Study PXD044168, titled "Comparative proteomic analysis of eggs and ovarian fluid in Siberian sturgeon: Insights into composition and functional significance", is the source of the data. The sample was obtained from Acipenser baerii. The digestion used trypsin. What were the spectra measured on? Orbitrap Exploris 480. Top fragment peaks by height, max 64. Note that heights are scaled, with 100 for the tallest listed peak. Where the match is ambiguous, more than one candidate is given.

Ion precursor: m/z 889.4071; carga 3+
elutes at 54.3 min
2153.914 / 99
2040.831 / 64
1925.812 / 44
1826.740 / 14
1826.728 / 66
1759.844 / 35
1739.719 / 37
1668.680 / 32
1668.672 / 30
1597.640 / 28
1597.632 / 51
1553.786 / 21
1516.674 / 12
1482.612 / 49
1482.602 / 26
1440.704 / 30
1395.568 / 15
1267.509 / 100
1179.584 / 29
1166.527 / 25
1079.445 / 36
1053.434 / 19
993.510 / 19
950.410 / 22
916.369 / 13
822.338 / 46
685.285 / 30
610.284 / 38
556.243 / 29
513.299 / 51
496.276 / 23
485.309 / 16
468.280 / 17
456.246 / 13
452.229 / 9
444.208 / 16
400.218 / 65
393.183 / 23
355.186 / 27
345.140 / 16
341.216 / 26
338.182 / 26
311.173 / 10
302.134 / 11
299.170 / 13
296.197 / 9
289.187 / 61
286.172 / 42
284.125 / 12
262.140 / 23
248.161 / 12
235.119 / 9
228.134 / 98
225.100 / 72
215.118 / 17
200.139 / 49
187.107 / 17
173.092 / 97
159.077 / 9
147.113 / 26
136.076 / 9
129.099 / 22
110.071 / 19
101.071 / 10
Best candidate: TALNIIDVSAADSQGMEQHEYMDK
How sure: high, 99%
Modifications: none | Elemental formula: C111H176N30O42S2 | Theoretical neutral mass: 2665.2000 Da | Share of listed intensity explained: 67% | Bonds covered: 21 of 23 | From protein: Ragulator complex protein LAMTOR1 (LAMTOR1, A0AAD8CGR5) | Order not fixed by the main ion series: T1-A2, G15-M16
Fragment assignments:
- 147.113: y1
- 262.140: y2
- 393.183: y3
- 556.243: y4
- 685.285: y5
- 822.338: y6
- 950.410: y7
- 1079.445: y8
- 1267.509: y10
- 1395.568: y11
- 1482.602: y12
- 1597.632: y13
- 1668.672: y14
- 1739.719: y15
- 1826.728: y16
- 1925.812: y17
- 2040.831: y18
- 2153.914: y19
- 173.092: b2
- 286.172: b3
- 400.218: b4
- 513.299: b5
- 496.276: b5-NH3
- 485.309: a5
- 159.077: internal-SA
- 187.107: internal-VS
- 200.139: internal-LN-CO
- 228.134: internal-LN
- 284.125: internal-DVS-H2O
- 299.170: internal-ALN
- 302.134: internal-DVS
- 341.216: internal-LNI
- 345.140: internal-SAAD
- 456.246: internal-NIID
- 101.071: imm Q
- 110.071: imm H
- 136.076: imm Y